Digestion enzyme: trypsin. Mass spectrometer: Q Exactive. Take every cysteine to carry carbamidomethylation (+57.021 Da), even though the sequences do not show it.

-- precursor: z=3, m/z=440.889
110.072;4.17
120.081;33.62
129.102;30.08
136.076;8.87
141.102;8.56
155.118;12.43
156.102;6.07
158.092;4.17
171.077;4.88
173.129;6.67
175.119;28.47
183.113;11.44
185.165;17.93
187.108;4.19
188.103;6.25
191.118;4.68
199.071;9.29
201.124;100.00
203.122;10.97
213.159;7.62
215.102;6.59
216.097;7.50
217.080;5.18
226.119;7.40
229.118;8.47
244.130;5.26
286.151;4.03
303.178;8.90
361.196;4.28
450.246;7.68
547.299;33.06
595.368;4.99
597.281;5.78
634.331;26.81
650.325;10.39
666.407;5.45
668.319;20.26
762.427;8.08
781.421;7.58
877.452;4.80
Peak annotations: y1 at 175.119, y2 at 303.178, y3 at 450.246, y4 at 547.299, y5 at 634.331, y6 at 762.427, b2 at 229.118, y1-NH3 at 158.092, y2-NH3 at 286.151, a2 at 201.124, immonium F at 120.081
Interpretation: DLNSEKSPFQR
Posterior probability: 99%
Mods: none | Formula: C56H89N17O20 | Calculated monoisotopic mass: 1319.6470 Da | Matched intensity: 51% | Bond coverage: 7 of 10 | Order not shown by the fragments: D1-L2, N3-E5